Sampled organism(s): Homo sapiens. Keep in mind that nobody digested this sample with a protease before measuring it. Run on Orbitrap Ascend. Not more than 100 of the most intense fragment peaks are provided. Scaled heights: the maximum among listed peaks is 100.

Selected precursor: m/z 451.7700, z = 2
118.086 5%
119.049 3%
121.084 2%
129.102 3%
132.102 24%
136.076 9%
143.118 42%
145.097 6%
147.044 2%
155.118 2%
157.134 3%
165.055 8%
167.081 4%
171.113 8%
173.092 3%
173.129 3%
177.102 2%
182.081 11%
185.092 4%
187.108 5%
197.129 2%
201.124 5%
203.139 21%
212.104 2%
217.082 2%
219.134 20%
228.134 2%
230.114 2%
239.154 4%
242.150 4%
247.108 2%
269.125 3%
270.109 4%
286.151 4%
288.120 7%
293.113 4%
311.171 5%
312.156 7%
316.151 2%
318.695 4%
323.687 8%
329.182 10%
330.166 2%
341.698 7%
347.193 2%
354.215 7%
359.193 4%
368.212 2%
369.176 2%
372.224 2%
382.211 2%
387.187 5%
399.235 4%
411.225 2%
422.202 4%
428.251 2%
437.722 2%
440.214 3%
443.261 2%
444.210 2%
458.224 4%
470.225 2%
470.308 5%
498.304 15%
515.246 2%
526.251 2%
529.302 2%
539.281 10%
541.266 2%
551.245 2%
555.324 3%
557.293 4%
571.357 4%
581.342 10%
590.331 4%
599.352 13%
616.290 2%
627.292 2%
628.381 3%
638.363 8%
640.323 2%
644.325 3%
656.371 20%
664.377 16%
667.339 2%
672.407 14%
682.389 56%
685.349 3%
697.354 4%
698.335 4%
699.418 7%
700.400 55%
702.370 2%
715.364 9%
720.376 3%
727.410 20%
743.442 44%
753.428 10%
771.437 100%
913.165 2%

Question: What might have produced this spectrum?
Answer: ERLVTTAL
Est. probability: 99%

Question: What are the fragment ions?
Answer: 132.102 [y1], 145.097 [int. TA-CO], 173.092 [int. TA], 173.129 [int. VT-CO], 201.124 [int. VT], 203.139 [y2], 269.125 [b2-NH3], 286.151 [b2], 341.698 [b6-H2O^2], 382.211 [b3-NH3], 399.235 [b3], 470.308 [a4], 498.304 [b4], 571.357 [a5], 581.342 [b5-H2O], 599.352 [b5], 672.407 [a6], 682.389 [b6-H2O], 700.400 [b6], 743.442 [a7], 753.428 [b7-H2O], 771.437 [b7]

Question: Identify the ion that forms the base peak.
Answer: m/z 771.437 is identified as b7, representing the first 7 residues (ERLVTTA), charge 1+.

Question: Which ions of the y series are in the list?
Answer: y1 and y2.

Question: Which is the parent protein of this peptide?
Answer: Cell cycle progression protein 1 (CCPG1, Q9ULG6), residues 389 to 396.